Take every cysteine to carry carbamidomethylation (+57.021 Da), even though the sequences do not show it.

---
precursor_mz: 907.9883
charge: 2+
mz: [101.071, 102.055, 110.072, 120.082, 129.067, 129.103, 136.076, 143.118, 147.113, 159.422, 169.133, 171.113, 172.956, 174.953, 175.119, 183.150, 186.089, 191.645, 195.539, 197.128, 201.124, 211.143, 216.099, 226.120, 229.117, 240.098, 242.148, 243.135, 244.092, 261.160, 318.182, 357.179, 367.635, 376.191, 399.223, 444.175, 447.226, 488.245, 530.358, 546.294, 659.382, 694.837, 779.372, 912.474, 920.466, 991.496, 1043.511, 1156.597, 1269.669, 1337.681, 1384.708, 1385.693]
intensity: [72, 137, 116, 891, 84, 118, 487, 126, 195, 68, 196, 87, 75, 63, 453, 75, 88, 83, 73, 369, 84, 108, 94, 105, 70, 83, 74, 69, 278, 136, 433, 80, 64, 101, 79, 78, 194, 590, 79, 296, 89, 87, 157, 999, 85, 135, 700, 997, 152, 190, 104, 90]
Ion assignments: [(102.055, "imm(E)"), (120.082, "imm(F)"), (143.118, "a2+"), (171.113, "b2+"), (175.119, "y1+"), (183.150, "internal-PL-CO"), (201.124, "internal-LD-CO"), (211.143, "internal-PL"), (229.117, "internal-LD"), (261.160, "internal-FL"), (318.182, "b3+"), (447.226, "internal-AFLD"), (488.245, "y4+"), (546.294, "b5+"), (659.382, "b6+"), (912.474, "y8+"), (1043.511, "y9+"), (1156.597, "y10+"), (1269.669, "y11+"), (1384.708, "y12+")]
Possible peptides:
1. VAFLDIIMPLVDSPER, high, 99%
Elemental formula: C83H135N19O24S
Share of listed intensity explained: 63%
Species: Trypanosoma brucei
Observed mass: 1813.962 Da

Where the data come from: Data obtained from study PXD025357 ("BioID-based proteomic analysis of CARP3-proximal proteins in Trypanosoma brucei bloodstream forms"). The sample material stems from Trypanosoma brucei. Experimental condition: material: cells; time: bloodstream form. Proteins were digested with trypsin. The instrument in this experiment was Q Exactive. Fragment peaks have been charge-reduced to 1+ wherever their charge could be determined.